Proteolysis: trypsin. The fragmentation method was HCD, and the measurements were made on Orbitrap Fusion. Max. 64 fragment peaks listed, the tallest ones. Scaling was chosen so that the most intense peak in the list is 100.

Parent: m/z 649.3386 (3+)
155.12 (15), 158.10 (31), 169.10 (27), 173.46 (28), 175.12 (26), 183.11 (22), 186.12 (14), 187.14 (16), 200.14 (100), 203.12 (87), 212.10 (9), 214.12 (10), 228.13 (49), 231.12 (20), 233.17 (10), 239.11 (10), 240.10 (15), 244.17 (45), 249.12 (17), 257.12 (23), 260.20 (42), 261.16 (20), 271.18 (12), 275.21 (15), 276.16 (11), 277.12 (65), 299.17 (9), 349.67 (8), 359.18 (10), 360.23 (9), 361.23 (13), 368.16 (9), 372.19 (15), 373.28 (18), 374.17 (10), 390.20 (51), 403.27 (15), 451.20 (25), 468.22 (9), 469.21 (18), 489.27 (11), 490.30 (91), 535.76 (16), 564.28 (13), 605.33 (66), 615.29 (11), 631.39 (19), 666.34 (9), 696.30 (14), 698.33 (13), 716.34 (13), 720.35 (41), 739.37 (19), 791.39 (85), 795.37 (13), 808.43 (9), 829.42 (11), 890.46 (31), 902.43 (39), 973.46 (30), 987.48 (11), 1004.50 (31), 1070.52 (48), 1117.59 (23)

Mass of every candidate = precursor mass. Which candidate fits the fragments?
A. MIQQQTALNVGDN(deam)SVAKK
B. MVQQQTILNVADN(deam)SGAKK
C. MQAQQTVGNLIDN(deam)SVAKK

The answer is B, MVQQQTILNVADN(deam)SGAKK. The matched b and y ions number 1 for A, 14 for B and 2 for C.

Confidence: 0.99
Annotated peaks: 490.30 y5, 203.12 a2, 791.39 y8, 605.33 y6, 720.35 y7, 1004.50 y10, 890.46 y9, 1117.59 y11, 231.12 b2, 403.27 y4, 275.21 y2, 698.33 b6-H2O, 716.34 b6, 615.29 b5, 829.42 b7, 987.48 y10-NH3, 359.18 b3